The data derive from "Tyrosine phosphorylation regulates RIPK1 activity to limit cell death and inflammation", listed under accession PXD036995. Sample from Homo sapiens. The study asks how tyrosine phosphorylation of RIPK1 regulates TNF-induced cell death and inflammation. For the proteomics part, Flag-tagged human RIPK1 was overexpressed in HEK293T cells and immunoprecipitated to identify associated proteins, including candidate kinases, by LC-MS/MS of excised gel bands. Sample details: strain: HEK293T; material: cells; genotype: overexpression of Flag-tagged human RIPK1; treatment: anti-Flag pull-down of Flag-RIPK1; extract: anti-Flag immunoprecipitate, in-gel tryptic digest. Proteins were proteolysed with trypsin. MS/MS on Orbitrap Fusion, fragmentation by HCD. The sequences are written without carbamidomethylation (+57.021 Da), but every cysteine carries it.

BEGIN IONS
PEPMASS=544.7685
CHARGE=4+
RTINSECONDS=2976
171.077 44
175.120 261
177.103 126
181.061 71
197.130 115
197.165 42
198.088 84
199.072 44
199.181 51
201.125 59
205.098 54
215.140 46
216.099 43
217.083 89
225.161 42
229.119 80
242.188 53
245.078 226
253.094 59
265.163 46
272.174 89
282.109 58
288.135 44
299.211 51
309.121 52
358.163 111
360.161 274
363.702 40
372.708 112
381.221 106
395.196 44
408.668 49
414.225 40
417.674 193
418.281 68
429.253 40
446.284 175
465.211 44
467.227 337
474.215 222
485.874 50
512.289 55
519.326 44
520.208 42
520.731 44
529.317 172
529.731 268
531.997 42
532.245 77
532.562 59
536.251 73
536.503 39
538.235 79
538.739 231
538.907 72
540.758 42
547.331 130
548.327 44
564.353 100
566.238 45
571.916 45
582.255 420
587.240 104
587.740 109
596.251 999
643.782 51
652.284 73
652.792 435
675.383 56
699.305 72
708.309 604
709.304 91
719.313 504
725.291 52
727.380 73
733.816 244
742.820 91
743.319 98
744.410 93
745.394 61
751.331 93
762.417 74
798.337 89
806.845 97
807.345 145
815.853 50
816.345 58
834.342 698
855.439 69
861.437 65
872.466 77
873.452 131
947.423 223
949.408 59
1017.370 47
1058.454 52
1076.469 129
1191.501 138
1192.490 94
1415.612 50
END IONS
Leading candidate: KLGFTQS[-18.0106]QIDEIDHDYER, 85%
Molecular formula: C95H142N26O33; Intensity explained: 75%; Backbone bonds with an ion: 15 of 17; Protein's organism: Homo sapiens; Residues whose order the peaks leave open: K1-L2, Y16-E17
Peak annotations:
- y9 2+, 596.251
- y6, 834.342
- y11-NH3 2+, 708.309
- y5, 719.313
- y10 2+, 652.792
- y4, 582.255
- y3, 467.227
- y5 2+, 360.161
- y8-H2O 2+, 529.731
- y1, 175.120
- y8 2+, 538.739
- int DE, 245.078
- y7, 947.423
- y7 2+, 474.215
- y6 2+, 417.674
- b4, 446.284
- b5-H2O, 529.317
- y13-NH3 2+ isotope, 807.345
- y9, 1191.501
- b5, 547.331
- y8, 1076.469
- int GF-CO, 177.103
- b7 2+, 372.708
- int IDE, 358.163
- y9-NH3 2+, 587.740
- y9-H2O 2+, 587.240
- y12-NH3 2+ isotope, 743.319
- y13-NH3 2+, 806.845
- b7, 744.410
- y12 2+, 751.331
- y12-NH3 2+, 742.820
- int DE-CO, 217.083
- int QS[-18.0106], 198.088
- int ID, 229.119
- b8, 872.466
- b7-NH3, 727.380
- b8-NH3, 855.439
- a4, 418.281
- int ID-CO, 201.125
- int DH, 253.094
- b6, 675.383
- int GF, 205.098
- b2, 242.188
- y8-H2O, 1058.454
- b3, 299.211
- y10-H2O 2+, 643.782
- y11-NH3, 1415.612
- y6-H2O 2+, 408.668
- b5-H2O 2+, 265.163
- y7-H2O 2+, 465.211
- b2-NH3, 225.161
- b4-NH3, 429.253
- b7-H2O 2+, 363.702